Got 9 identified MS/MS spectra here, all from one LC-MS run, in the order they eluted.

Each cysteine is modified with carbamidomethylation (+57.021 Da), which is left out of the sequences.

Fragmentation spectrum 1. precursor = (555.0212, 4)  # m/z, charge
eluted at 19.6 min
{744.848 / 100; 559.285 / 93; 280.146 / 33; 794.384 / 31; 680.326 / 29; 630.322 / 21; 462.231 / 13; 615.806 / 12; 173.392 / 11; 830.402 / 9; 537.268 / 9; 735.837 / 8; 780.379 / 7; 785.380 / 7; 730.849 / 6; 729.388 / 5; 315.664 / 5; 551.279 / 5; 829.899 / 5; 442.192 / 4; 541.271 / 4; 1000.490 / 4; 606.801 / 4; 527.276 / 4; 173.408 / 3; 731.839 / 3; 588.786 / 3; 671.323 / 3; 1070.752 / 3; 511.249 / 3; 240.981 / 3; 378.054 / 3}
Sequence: KSSPSREEVTEEEVAPSAER
Reliability: 90%
Formula: C90H149N27O38; Intensity explained: 86%; Cleavages seen: 7 of 19; Species: Ferrimicrobium acidiphilum
Peak labels:
* 280.15 = y5^2
* 315.66 = y6^2
* 462.23 = y4
* 541.27 = y5-18
* 551.28 = b10^2
* 559.29 = y5
* 606.80 = b11-18^2
* 615.81 = b11^2
* 630.32 = y6
* 671.32 = b12-18^2
* 680.33 = b12^2
* 729.39 = y7
* 735.84 = b13-18^2
* 744.85 = b13^2
* 785.38 = b14-18^2
* 794.38 = b14^2
* 829.90 = b15^2
* 830.40 = b15^2+i

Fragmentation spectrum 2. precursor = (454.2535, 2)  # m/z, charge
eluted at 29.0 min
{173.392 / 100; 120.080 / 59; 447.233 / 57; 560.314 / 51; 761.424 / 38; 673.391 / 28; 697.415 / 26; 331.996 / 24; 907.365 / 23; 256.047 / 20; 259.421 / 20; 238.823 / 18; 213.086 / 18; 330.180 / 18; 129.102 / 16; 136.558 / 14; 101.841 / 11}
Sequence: FSIGGALSR
Reliability: 90%
Formula: C40H66N12O12; Intensity explained: 29%; Cleavages seen: 2 of 8; Species: Ferrimicrobium acidiphilum
Peak labels:
* 120.08 = immonium F
* 330.18 = b3-18
* 560.31 = y6
* 673.39 = y7

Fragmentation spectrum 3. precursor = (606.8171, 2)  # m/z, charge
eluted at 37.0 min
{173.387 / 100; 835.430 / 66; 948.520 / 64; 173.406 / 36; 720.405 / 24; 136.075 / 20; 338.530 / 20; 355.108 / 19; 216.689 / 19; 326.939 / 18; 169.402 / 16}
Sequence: YTIDFDLVAR
Reliability: 90%
Formula: C56H85N13O17; Intensity explained: 43%; Cleavages seen: 3 of 9; Species: Ferrimicrobium acidiphilum
Peak labels:
* 136.08 = immonium Y
* 720.41 = y6
* 835.43 = y7
* 948.52 = y8

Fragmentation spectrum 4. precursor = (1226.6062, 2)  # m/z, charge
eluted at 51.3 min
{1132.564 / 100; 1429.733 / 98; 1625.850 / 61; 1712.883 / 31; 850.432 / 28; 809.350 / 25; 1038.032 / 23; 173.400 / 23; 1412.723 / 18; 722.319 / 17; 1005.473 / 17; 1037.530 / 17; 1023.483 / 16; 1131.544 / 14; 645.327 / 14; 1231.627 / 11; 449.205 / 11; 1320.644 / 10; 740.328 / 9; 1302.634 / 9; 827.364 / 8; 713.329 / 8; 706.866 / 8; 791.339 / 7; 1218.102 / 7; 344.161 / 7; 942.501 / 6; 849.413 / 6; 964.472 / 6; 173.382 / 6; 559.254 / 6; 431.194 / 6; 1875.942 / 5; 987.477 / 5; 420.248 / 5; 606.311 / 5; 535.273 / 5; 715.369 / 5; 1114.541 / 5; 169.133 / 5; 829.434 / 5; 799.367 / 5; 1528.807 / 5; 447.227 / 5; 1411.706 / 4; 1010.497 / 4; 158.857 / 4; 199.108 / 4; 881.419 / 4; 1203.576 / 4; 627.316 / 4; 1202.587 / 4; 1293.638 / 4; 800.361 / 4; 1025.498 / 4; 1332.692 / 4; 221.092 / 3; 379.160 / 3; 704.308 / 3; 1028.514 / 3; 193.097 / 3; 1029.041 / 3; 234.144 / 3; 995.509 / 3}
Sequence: GYGTPTYSPVPTVPANPFADSVSK
Reliability: 99%
Formula: C112H166N26O36; Intensity explained: 83%; Cleavages seen: 16 of 23; Species: Ferrimicrobium acidiphilum
Peak labels:
* 193.10 = a2
* 199.11 = internal TP
* 221.09 = b2
* 234.14 = y2
* 379.16 = b4
* 420.25 = y4
* 431.19 = internal PFAD
* 447.23 = internal YSPV
* 449.21 = internal PTYS
* 535.27 = y5
* 559.25 = b6-18
* 606.31 = y6
* 645.33 = internal PTYSPV
* 706.87 = y14-17^2
* 715.37 = y14^2
* 722.32 = b7-18
* 740.33 = b7
* 799.37 = a8
* 809.35 = b8-18
* 827.36 = b8
* 850.43 = y8
* 964.47 = y9
* 1005.47 = b10-18
* 1023.48 = b10
* 1028.51 = y20-18^2
* 1037.53 = y20^2
* 1038.03 = y20^2+i
* 1114.54 = y11-18
* 1132.56 = y11
* 1203.58 = b12-18
* 1218.10 = precursor-17^2
* 1231.63 = y12
* 1302.63 = b13-18
* 1320.64 = b13
* 1332.69 = y13
* 1411.71 = y14-18
* 1412.72 = y14-17
* 1429.73 = y14
* 1528.81 = y15
* 1625.85 = y16
* 1712.88 = y17
* 1875.94 = y18

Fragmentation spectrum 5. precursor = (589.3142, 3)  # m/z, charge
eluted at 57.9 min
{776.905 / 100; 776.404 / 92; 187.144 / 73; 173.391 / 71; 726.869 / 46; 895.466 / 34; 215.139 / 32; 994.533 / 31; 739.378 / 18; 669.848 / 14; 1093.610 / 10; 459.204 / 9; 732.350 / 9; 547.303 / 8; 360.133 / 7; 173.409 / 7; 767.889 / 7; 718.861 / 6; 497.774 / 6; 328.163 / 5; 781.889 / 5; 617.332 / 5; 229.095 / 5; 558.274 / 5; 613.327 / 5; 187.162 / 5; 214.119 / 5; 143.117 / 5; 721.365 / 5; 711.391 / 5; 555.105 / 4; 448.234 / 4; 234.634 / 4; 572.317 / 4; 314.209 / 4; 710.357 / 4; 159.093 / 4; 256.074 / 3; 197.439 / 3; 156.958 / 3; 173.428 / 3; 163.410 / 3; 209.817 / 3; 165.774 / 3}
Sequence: TLVNNMVVGVSEGYRK
Reliability: 90%
Formula: C76H128N22O24S; Intensity explained: 75%; Cleavages seen: 7 of 15; Species: Ferrimicrobium acidiphilum
Peak labels:
* 187.14 = a2
* 214.12 = internal VN
* 215.14 = b2
* 229.10 = internal NN
* 314.21 = b3
* 328.16 = internal VNN
* 360.13 = internal NNM
* 448.23 = y8^2
* 459.20 = internal VNNM
* 497.77 = y9^2
* 547.30 = y10^2
* 669.85 = y12^2
* 721.37 = y6-18
* 726.87 = y13^2
* 739.38 = y6
* 767.89 = y14-17^2
* 776.40 = y14^2
* 776.91 = y14^2+i
* 895.47 = y8
* 994.53 = y9
* 1093.61 = y10

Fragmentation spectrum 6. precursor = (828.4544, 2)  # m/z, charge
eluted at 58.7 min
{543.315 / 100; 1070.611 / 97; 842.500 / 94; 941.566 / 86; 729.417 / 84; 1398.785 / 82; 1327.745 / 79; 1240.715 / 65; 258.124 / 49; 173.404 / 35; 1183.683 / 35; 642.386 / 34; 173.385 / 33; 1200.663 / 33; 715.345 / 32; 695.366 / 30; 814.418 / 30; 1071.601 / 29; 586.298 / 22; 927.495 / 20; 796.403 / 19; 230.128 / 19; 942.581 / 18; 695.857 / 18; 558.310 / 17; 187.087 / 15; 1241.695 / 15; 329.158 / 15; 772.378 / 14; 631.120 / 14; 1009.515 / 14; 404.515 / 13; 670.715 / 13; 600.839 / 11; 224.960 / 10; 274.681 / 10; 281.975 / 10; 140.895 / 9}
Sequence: AWASGLEVLSVPEAVK
Reliability: 99%
Formula: C76H122N18O23; Intensity explained: 73%; Cleavages seen: 10 of 15; Species: Ferrimicrobium acidiphilum
Peak labels:
* 230.13 = a2
* 258.12 = b2
* 329.16 = b3
* 543.32 = y5
* 586.30 = b6
* 642.39 = y6
* 715.35 = b7
* 729.42 = y7
* 796.40 = b8-18
* 814.42 = b8
* 842.50 = y8
* 927.50 = b9
* 941.57 = y9
* 1070.61 = y10
* 1183.68 = y11
* 1240.72 = y12
* 1327.75 = y13
* 1398.79 = y14

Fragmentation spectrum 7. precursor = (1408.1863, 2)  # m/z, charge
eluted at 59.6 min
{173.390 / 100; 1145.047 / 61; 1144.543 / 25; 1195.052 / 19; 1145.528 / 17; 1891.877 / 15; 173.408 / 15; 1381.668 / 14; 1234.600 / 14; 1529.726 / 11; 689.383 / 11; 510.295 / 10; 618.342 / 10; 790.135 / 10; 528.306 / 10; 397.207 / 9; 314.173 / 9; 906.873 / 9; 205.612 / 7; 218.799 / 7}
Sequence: LEAITPEGIDTFFFSNSGAEATEAAVK
Reliability: 90%
Formula: C126H191N29O44; Intensity explained: 54%; Cleavages seen: 8 of 26; Species: Ferrimicrobium acidiphilum
Peak labels:
* 314.17 = b3
* 397.21 = internal PEGI
* 510.30 = b5-18
* 528.31 = b5
* 618.34 = y6
* 689.38 = y7
* 1144.54 = y22^2
* 1145.05 = y22^2+i
* 1195.05 = y23^2
* 1234.60 = y13
* 1381.67 = y14
* 1891.88 = y18

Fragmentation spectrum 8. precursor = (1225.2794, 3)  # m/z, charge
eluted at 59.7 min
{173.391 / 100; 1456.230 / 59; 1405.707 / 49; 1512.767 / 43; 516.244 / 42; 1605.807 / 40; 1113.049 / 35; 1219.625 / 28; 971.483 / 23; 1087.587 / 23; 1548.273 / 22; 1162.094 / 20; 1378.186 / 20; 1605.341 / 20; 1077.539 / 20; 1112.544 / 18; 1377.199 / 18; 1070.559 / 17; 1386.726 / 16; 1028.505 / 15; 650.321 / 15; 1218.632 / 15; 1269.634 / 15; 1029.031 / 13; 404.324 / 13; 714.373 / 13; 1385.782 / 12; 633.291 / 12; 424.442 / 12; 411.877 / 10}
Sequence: STLYNALTGSETLVAPHPFSTTESVVGEAVVPDER
Reliability: 90%
Formula: C161H253N41O57; Intensity explained: 61%; Cleavages seen: 14 of 34; Species: Ferrimicrobium acidiphilum
Peak labels:
* 516.24 = y4
* 633.29 = b6-17
* 650.32 = b6
* 714.37 = y6
* 971.48 = y9
* 1028.51 = y19^2
* 1070.56 = y10
* 1112.54 = y21^2
* 1113.05 = y21^2+i
* 1162.09 = y22^2
* 1218.63 = y23^2
* 1219.63 = precursor-17^3
* 1377.20 = y26^2
* 1405.71 = y27^2
* 1456.23 = y28^2
* 1512.77 = y29^2
* 1548.27 = y30^2
* 1605.34 = y31^2

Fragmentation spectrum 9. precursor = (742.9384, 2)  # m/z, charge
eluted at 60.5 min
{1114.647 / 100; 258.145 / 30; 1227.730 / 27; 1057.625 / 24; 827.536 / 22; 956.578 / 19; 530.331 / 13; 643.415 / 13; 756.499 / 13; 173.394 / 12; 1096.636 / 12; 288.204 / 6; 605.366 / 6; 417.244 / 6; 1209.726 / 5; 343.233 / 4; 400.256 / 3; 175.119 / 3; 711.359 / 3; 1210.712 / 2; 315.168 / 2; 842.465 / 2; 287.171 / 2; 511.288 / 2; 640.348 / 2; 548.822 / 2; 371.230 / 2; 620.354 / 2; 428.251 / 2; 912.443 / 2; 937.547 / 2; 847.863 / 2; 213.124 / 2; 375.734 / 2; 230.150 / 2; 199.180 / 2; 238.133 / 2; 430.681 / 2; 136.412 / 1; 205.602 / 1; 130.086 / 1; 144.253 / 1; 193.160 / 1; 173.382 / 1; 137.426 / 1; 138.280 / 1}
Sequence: SGIIGTEALILELR
Reliability: 99%
Formula: C66H117N17O21; Intensity explained: 87%; Cleavages seen: 11 of 13; Species: Ferrimicrobium acidiphilum
Peak labels:
* 175.12 = y1
* 230.15 = a3
* 258.15 = b3
* 288.20 = y2
* 343.23 = a4
* 371.23 = b4
* 400.26 = a5
* 417.24 = y3
* 428.25 = b5
* 511.29 = b6-18
* 530.33 = y4
* 548.82 = y10-18^2
* 605.37 = y11-18^2
* 643.42 = y5
* 756.50 = y6
* 827.54 = y7
* 842.47 = b9
* 956.58 = y8
* 1057.63 = y9
* 1096.64 = y10-18
* 1114.65 = y10
* 1209.73 = y11-18
* 1210.71 = y11-17
* 1227.73 = y11

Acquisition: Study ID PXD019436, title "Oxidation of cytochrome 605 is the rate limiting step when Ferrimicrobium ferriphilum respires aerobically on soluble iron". Species sampled: Ferrimicrobium acidiphilum DSM 19497. Sample conditions: run type: fraction series; strain: DSM 19497; material: cells; fraction: basic reverse phase fraction 12. Enzymatic digestion was performed using trypsin. Instrument: Orbitrap Fusion; fragmentation: HCD.